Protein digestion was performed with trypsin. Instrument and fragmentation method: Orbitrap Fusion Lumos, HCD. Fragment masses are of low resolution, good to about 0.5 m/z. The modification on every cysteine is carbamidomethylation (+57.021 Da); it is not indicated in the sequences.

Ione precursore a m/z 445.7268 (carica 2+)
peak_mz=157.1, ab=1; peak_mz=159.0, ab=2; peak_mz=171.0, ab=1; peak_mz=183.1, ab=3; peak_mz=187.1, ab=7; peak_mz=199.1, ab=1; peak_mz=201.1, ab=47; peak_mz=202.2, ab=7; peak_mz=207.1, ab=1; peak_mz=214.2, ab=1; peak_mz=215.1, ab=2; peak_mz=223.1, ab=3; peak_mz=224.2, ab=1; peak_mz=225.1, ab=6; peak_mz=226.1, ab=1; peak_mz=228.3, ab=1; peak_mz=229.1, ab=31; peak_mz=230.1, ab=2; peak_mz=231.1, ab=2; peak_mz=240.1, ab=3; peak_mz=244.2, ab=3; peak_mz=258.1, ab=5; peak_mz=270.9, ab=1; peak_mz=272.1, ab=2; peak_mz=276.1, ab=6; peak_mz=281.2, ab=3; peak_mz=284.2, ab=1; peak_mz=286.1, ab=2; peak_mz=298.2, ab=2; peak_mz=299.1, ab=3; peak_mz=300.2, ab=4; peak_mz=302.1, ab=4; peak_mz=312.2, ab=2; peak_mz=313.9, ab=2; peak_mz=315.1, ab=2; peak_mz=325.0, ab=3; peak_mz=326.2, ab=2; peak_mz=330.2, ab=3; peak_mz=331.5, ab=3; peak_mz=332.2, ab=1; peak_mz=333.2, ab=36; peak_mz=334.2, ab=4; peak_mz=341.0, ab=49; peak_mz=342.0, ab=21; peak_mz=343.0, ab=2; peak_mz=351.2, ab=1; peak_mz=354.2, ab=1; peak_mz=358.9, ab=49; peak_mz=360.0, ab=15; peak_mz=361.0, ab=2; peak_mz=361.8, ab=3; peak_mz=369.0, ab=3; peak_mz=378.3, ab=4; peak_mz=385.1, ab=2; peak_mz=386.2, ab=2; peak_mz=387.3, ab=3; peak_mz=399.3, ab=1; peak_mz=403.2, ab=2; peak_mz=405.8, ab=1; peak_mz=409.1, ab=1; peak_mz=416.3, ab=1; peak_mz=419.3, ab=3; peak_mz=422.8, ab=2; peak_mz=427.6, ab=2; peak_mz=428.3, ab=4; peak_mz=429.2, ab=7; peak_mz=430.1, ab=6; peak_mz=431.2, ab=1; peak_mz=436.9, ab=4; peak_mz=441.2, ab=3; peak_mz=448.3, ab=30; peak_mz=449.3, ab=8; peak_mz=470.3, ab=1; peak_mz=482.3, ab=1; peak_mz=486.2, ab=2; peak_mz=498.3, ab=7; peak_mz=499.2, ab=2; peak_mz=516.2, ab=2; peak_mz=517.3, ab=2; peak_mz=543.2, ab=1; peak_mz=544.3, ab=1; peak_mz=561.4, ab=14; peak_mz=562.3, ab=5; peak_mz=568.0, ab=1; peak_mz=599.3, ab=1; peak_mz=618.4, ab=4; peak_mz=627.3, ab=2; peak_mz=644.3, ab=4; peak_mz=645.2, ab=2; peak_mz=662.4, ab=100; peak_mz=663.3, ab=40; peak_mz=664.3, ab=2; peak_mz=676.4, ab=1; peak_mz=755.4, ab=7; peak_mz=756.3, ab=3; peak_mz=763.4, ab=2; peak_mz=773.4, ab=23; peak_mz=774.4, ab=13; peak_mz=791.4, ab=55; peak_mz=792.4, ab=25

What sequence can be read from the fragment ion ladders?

From precursor m/z 445.7268 and charge 2+, the neutral mass comes to 889.439 Da.

y series, read from the C-terminus, starting from water plus a proton (19.018):
y2 276.1: +257.1 = a gap, perhaps A + W, or C(+57.02) + P, or E + K/Q, or R + T
y3 333.2: +57.1 = G
y4 448.3: +115.1 = D
y5 561.4: +113.1 = L/I
y6 662.4: +101.0 = T
y7 791.4: +129.0 = E
From the last y ion to the intact peptide (MH+): 99.0 = V

b series (read from the N-terminus; start 1.007, a proton):
b2 229.1: +228.1 = a gap, perhaps D + L/I, or E + V, or M + P, or N + N
b3 330.2: +101.1 = T

Sequence with mass gaps: VETLDG[gap 257.1]. Leu and Ile weigh the same, so both are written L.

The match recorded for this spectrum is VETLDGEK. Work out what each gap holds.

257.1: EK, 257.138 by calculation
Its calculated mass is 889.439 Da, and the precursor gives 889.439.

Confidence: 0.99
Fragment assignments: {"201.1": "a2", "229.1": "b2", "276.1": "y2", "312.2": "b3-H2O", "330.2": "b3", "333.2": "y3", "448.3": "y4", "449.3": "y4 iso1", "561.4": "y5", "562.3": "y5 iso1", "662.4": "y6", "663.3": "y6 iso1", "773.4": "y7-H2O", "791.4": "y7", "792.4": "y7 iso1"}